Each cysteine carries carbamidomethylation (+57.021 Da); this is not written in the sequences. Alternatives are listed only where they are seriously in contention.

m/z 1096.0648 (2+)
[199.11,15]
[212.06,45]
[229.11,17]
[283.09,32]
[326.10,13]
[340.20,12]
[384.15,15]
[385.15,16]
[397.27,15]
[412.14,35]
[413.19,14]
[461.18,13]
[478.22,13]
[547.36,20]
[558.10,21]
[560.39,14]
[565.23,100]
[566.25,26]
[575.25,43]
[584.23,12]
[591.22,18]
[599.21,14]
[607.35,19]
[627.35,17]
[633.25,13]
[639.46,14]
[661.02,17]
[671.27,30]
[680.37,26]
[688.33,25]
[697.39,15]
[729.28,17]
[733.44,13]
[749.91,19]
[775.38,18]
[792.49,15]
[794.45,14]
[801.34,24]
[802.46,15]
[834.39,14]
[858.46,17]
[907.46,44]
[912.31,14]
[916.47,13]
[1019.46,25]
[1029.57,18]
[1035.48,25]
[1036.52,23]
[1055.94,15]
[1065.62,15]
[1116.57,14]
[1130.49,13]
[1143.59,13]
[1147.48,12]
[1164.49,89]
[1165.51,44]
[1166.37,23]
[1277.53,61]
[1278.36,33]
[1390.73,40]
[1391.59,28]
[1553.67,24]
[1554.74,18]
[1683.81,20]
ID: ILPNAEYLIEQNLDGWFR, probability 99%
Error: +1.9 ppm | Explained intensity: 45% | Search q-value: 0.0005 | From protein: Abortive infection protein (Tery_2182, Q113B1) | Protein positions: 179-196 | Organism: Trichodesmium erythraeum | Measured neutral mass: 2190.115 Da | Order not fixed by the main ion series: I1-E6, N12-L13, W16-R18
Ion assignments:
565.23 y4
680.37 y5 +D
907.46 y7 +NL
1035.48 y8 +Q
1164.49 y9 +E
1277.53 y10 +I
639.46 y10^2
1390.73 y11 +L
1553.67 y12 +Y
801.34 b7
1683.81 b15
775.38 y6-H2O
1147.48 y9-NH3
199.11 a2
566.25 y4 iso1
802.46 b7 iso1
1165.51 y9 iso1
1278.36 y10 iso1
1391.59 y11 iso1
1554.74 y12 iso1

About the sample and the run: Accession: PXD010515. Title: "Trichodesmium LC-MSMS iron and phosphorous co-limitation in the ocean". The sample is from Trichodesmium erythraeum IMS101. Sample details: strain: IMS101. Proteolysis: trypsin. The peptides were measured on Orbitrap Fusion. The fragment scans are low resolution (about ±0.5 m/z).